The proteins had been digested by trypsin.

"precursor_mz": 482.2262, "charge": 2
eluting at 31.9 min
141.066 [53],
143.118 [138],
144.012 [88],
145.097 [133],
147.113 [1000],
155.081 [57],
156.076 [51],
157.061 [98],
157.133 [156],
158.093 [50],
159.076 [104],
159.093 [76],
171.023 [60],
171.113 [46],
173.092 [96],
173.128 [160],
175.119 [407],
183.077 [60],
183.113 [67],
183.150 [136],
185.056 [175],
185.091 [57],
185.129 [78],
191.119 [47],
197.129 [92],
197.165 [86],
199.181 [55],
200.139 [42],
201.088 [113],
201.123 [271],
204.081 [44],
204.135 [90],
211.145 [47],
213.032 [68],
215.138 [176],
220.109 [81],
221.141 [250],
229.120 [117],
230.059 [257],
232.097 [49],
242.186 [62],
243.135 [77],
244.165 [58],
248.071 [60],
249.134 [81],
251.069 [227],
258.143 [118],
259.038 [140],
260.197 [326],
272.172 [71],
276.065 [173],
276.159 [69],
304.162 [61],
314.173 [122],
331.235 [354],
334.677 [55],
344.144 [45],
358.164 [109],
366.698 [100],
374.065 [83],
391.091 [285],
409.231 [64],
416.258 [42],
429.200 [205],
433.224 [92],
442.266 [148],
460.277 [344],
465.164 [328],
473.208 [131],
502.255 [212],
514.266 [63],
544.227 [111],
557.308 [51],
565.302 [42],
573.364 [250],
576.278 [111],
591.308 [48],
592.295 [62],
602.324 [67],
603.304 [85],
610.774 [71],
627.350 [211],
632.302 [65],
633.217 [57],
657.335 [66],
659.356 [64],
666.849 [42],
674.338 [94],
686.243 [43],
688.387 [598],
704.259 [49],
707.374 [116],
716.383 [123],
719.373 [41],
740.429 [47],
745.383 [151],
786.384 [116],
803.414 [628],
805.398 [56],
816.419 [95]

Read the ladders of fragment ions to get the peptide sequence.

The precursor has m/z 482.2262 and charge 2+, which gives a neutral mass of 962.438 Da.

Here is the y series, read from the C-terminus and starting from water plus a proton (19.018):
y1 147.113: +128.095 = K
y2 260.197: +113.084 = L/I
y3 331.235: +71.038 = A
y4 460.277: +129.042 = E
y5 573.364: +113.087 = L/I
y6 688.387: +115.023 = D
y7 803.414: +115.027 = D
Mass difference, last y ion to MH+: 160.03 = C(+57.02)

Here is the b series, read from the N-terminus and starting from a proton (1.007):
b2 276.065: +275.058 = a gap (could be C(+57.02) + D, in either order)
b3 391.091: +115.026 = D
b5 633.217: +242.126 = a gap (could be E + L/I, or K + N, in either order)
b6 704.259: +71.042 = A
From the last b ion to the whole peptide (MH+ - H2O): 241.18 = a gap (could be K + L/I, in either order)

This spectrum was matched to C[Carbamidomethyl]DDLEALK, which has a computed mass of 962.438 Da. Note that the steps do not separate L from I.

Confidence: 99%
Interpreted peaks: 147.113 (y1), 260.197 (y2), 331.235 (y3), 460.277 (y4), 573.364 (y5), 688.387 (y6), 803.414 (y7), 276.065 (b2), 391.091 (b3), 633.217 (b5), 704.259 (b6), 242.186 (y2-H2O), 442.266 (y4-H2O), 786.384 (y7-NH3), 686.243 (b6-H2O), 248.071 (a2), 314.173 (internal LEA), 344.144 (internal DDL), 358.164 (internal DLE), 429.200 (internal DLEA)